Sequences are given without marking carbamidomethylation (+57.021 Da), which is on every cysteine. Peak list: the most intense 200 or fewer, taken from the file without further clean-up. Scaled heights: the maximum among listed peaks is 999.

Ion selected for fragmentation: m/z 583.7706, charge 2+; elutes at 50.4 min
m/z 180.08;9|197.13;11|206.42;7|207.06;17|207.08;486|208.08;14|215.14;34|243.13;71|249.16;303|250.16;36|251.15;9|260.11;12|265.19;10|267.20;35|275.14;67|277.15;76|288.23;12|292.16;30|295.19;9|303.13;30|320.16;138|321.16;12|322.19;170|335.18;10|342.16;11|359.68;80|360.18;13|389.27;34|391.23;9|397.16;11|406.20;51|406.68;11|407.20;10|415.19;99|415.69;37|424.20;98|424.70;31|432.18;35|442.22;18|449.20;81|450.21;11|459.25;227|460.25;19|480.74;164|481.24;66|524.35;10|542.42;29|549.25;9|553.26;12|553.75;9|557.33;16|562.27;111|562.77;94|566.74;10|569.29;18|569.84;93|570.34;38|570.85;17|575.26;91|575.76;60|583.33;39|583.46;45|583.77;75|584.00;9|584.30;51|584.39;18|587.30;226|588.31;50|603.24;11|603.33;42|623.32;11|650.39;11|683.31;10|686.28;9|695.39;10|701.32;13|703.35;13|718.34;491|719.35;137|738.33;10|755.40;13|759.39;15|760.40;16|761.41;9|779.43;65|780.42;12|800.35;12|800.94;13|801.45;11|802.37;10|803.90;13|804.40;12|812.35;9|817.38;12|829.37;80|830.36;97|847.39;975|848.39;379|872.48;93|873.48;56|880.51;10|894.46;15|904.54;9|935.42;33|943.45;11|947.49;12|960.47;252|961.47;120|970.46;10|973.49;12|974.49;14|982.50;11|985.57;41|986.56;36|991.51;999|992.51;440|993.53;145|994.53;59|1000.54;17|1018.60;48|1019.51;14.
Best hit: [Carbamyl]-YIEMQHFR
Conf.: secure
Chemical formula: C52H75N15O14S
Monoisotopic mass: 1165.5339 Da
Precursor error: -6.2 ppm
Bonds covered: 6 of 7
Observed mass: 1165.527 Da
Order taken from the database: F7-R8
Assignments: 847.39: y6; 718.34: y5; 207.08: b1; 848.39: y6 13C; 960.47: y7; 459.25: y3; 587.30: y4; 322.19: y2; 480.74: y7++; 320.16: b2; 719.35: y5 13C; 961.47: y7 13C; 415.19: y6-H2O++; 424.20: y6++; 830.36: y6-NH3; 575.26: p-NH3++; 449.20: b3; 829.37: y6-H2O; 359.68: y5++; 583.77: p++; 243.13: int IE; 481.24: y7++ 13C; 575.76: p-NH3++ 13C; 588.31: y4 13C; 415.69: y6-H2O++ 13C; 215.14: int IE-CO; 424.70: y6++ 13C; 292.16: a2; 460.25: y3 13C; 442.22: y3-NH3; 569.29: y4-H2O; 208.08: b1 13C; 360.18: y5++ 13C; 701.32: y5-NH3; 260.11: int MQ; 321.16: b2 13C; 397.16: int MQH; 450.21: b3 13C; 943.45: y7-NH3

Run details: The origin of the sample is Homo sapiens. Digestion was done with trypsin. Ion dissociation was performed by HCD.